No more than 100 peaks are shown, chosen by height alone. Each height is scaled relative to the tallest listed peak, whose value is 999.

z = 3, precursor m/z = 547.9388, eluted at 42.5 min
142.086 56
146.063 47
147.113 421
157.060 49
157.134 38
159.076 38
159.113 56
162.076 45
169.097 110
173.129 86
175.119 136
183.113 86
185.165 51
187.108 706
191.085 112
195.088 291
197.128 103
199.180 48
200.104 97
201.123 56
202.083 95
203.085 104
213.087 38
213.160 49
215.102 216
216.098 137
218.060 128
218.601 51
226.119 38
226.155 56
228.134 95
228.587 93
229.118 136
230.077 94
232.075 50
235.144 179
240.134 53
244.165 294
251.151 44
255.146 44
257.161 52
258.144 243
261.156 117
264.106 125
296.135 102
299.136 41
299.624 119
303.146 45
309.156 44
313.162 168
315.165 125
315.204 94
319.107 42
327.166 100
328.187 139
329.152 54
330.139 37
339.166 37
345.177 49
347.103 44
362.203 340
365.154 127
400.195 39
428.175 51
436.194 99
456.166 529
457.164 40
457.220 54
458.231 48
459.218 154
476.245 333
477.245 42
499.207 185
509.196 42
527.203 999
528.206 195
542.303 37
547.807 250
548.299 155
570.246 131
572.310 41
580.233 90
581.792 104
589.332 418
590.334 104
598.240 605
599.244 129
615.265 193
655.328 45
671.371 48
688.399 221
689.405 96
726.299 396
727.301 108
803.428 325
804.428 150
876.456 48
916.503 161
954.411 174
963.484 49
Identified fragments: 147.113 (y1), 159.076 (int GT), 185.165 (int VL-CO), 187.108 (int DV-CO), 195.088 (b2), 200.104 (int AQ), 201.123 (int LD-CO), 202.083 (int NS), 213.160 (int VL), 215.102 (int DV), 216.098 (int SQ), 228.134 (int LN), 228.587 (b4^2), 229.118 (int LD), 232.075 (int C(cam)A), 257.161 (y2-H2O), 258.144 (y2-NH3), 264.106 (b5^2), 296.135 (b3), 299.624 (b6^2), 315.165 (int LNS), 319.107 (int GTC(cam)), 328.187 (int LDV), 330.139 (int NSQ), 345.177 (y3-NH3), 362.203 (y3), 428.175 (a4), 456.166 (b4), 459.218 (y4-NH3), 476.245 (y4), 477.245 (y4 isotope), 499.207 (a5), 509.196 (b5-H2O), 527.203 (b5), 528.206 (b5 isotope), 570.246 (a6), 572.310 (y5-NH3), 580.233 (b6-H2O), 589.332 (y5), 590.334 (y5 isotope), 598.240 (b6), 599.244 (b6 isotope), 671.371 (y6-NH3), 688.399 (y6), 689.405 (y6 isotope), 726.299 (b7), 727.301 (b7 isotope), 803.428 (y7), 804.428 (y7 isotope), 916.503 (y8), 954.411 (b9)
Best match: HGTC(cam)AAQLDVLNSQK
Est. probability: 0.99
Mass error: +0.3 ppm
Explained intensity: 70%
Backbone bonds with an ion: 12 of 14
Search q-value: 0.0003
Protein's organism: Equus caballus
Residues whose order the peaks leave open: H1-G2, S13-Q14

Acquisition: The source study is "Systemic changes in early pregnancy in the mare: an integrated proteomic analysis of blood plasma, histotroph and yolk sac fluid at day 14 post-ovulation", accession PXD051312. The material is from Equus caballus. Protein cleavage by trypsin. Peptide fragmentation: HCD.